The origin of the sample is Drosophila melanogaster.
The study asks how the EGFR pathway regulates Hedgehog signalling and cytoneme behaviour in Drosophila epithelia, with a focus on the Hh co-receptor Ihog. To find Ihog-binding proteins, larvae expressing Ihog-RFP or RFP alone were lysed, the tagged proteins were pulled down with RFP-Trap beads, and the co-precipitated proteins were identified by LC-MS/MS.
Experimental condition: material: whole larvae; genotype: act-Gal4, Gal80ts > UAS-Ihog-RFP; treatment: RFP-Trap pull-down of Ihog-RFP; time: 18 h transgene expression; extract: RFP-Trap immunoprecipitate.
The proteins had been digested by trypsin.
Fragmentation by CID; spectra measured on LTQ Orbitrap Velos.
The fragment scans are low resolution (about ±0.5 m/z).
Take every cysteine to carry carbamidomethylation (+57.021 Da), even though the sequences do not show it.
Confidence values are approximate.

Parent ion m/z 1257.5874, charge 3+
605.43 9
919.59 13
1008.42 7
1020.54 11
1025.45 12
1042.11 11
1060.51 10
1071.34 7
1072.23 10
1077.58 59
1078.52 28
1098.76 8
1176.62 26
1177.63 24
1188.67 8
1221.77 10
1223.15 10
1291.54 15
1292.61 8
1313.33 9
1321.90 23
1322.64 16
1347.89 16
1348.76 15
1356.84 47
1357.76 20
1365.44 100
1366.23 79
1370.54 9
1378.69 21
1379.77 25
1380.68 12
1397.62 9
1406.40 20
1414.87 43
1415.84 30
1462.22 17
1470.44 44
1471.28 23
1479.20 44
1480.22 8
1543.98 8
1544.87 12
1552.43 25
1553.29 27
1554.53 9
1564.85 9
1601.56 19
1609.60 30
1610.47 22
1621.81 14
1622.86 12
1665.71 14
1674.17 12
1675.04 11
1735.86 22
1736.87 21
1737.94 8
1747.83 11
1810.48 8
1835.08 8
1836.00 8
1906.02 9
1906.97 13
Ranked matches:
- YNFENFQVSNSNNAHVAVNGWSDVGTNSLTSELR: very strong, 99%
Modifications: none
Chemical formula: C162H240N48O57
Precursor error: +1.2 ppm
Matched intensity: 50%
Bonds covered: 20 of 33
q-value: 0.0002
From protein: Apolipophorins (apolpp, Q9V496)
Position in protein: 1126-1159
Precursor neutral mass: 3769.740 Da
Assigned peaks: y5 (605.43), y8 (919.59), y9 (1020.54), b8-NH3 (1025.45), y10-NH3 (1060.51), y20++ (1071.34), y10 (1077.58), y10 isotope (1078.52), y11 (1176.62), y12 (1291.54), y12 isotope (1292.61), y25++ (1321.90), b24++ (1347.89), y26++ (1365.44), y13 (1378.69), y27++ (1414.87), y28++ (1479.20), y29++ (1552.43), y14 (1564.85), y30++ (1609.60), y15 (1621.81), y15 isotope (1622.86), y31++ (1674.17), y16 (1735.86), y16 isotope (1736.87), y17 (1835.08), y17 isotope (1836.00), y18 (1906.02), y18 isotope (1906.97)